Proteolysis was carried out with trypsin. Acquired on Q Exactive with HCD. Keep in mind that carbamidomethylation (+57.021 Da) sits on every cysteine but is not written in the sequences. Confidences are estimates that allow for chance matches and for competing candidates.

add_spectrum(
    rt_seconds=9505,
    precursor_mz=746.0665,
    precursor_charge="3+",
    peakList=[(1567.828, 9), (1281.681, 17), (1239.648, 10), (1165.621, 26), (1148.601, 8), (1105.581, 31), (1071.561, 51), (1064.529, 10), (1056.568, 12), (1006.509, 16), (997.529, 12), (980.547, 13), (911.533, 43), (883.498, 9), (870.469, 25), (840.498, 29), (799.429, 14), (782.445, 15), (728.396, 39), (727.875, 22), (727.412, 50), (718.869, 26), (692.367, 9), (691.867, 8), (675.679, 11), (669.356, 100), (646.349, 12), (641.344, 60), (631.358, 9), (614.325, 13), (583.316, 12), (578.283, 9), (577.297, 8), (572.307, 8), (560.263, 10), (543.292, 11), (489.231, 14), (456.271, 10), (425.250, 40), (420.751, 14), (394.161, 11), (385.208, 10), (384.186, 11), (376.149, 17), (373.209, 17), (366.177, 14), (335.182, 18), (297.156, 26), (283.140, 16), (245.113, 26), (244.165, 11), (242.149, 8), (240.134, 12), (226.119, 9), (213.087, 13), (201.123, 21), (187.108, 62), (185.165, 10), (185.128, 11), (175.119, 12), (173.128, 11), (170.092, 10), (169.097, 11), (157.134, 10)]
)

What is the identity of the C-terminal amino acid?
Glutamate (E).

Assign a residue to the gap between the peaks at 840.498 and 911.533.
A gap of 71.035 fits alanine (A), residue mass 71.037.

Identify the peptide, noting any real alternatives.
RTGLDALIACPANTLPAQKPE
Match confidence: very high, 99%

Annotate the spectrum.
  157.134 int(AL-CO)
  169.097 int(PA)
  185.128 int(AL)
  187.108 y3++
  245.113 y2+
  283.140 int(PAN)
  297.156 int(PAQ)
  335.182 y6++
  373.209 y3+
  384.186 int(PANT)
  420.751 b8++
  425.250 int(PAQK)
  456.271 b9++
  543.292 b5+
  572.307 y5+
  583.316 y11++
  614.325 b6+
  641.344 y18+++
  669.356 y6+
  718.869 b14-H2O++
  727.412 b7+
  727.875 b14++
  782.445 y7+
  840.498 b8+
  883.498 y8+
  911.533 b9+
  997.529 y9+
  1071.561 b10+
  1148.601 y11-NH3+
  1165.621 y11+
  1239.648 b12+
  1567.828 b15+